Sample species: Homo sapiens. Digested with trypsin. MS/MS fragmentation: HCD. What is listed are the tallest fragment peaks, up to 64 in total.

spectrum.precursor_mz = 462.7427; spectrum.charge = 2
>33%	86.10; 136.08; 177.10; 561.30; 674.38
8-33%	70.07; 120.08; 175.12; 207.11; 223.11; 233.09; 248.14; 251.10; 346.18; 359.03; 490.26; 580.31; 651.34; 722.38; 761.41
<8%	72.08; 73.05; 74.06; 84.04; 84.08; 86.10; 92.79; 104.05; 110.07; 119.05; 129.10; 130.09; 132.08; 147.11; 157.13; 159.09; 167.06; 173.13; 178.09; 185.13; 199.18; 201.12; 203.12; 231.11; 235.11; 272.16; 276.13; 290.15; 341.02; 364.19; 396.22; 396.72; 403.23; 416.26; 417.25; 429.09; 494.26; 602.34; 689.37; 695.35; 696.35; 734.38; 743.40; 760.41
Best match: YSLASLDR - 0.99
Calculated mass: 923.4712 Da
Precursor mass error: -0.4 ppm
Cleavages seen: 7 of 7
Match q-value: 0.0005
From protein: RNA exonuclease 1 homolog (REXO1, Q8N1G1)
Species: Homo sapiens
Observed mass: 923.471 Da
Order not shown by the fragments: none
Annotated peaks: 175.12: y1, 290.15: y2, 403.23: y3, 490.26: y4, 561.30: y5, 674.38: y6, 761.41: y7, 251.10: b2, 364.19: b3, 743.40: y7-18, 233.09: b2-18, 346.18: b3-18, 223.11: a2, 157.13: LA-28 internal, 173.13: SL-28 internal, 185.13: LA internal, 201.12: SL internal, 272.16: SLA internal, 86.10: immonium L/I, 136.08: immonium Y